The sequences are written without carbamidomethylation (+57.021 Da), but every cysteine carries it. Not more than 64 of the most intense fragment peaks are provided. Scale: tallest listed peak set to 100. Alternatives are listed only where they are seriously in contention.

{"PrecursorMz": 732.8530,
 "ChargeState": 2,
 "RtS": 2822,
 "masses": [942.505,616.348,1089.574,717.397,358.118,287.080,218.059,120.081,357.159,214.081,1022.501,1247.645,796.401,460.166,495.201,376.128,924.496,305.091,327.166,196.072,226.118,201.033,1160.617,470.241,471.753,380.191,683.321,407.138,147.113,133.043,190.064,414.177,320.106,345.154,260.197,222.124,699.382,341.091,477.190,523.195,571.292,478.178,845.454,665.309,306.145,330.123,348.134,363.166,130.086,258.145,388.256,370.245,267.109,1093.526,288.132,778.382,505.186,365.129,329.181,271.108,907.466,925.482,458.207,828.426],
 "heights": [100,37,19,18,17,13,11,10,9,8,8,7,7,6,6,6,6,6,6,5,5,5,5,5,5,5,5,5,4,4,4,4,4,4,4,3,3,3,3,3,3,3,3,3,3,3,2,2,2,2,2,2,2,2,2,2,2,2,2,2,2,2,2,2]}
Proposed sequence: GCSAFPQTPMQIK
Reliability: confident, 99%
Modified residues: only the fixed ones | Molecular formula: C63H101N17O19S2 | Precursor error: +0.9 ppm | Backbone bonds with an ion: 10 of 12 | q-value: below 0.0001 | From protein: Crh-like protein (SMACR_07003, A0A8S8ZU60) | Protein's organism: Sordaria macrospora | Residues the ladder does not order: G1-C2, P9-M10
Peak identities: 147.113 -> y1 +K; 260.197 -> y2 +I; 388.256 -> y3 +Q; 616.348 -> y5 +PM; 717.397 -> y6 +T; 845.454 -> y7 +Q; 942.505 -> y8 +P; 471.753 -> y8^2; 1089.574 -> y9 +F; 1160.617 -> y10 +A; 1247.645 -> y11 +S; 218.059 -> b2 +GC; 305.091 -> b3 +S; 376.128 -> b4 +A; 523.195 -> b5 +F; 130.086 -> y1-17; 370.245 -> y3-18; 699.382 -> y6-18; 828.426 -> y7-17; 924.496 -> y8-18; 925.482 -> y8-17; 287.080 -> b3-18; 358.118 -> b4-18; 505.186 -> b5-18; 190.064 -> a2; 348.134 -> a4; 495.201 -> a5; 226.118 -> internal PQ; 288.132 -> internal SAF-18; 306.145 -> internal SAF; 327.166 -> internal PQT; 357.159 -> internal PMQ; 458.207 -> internal QTPM; 470.241 -> internal PMQI; 683.321 -> internal PQTPMQ; 120.081 -> immonium F; 133.043 -> immonium C(cam)

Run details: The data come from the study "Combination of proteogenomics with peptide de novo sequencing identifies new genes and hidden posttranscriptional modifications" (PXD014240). Organism: Sordaria macrospora. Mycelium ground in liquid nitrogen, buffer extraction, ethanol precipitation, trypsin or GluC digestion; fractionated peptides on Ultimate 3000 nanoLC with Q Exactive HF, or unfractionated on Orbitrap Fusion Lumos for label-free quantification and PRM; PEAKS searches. Recorded for this sample: strain: R19027 (wild type); genotype: wild type; genome: PRJNA391581; material: mycelium; time: 7 days; medium: BMM liquid medium; method: trypsin digestion, pH 8. Enzyme used for proteolysis: trypsin.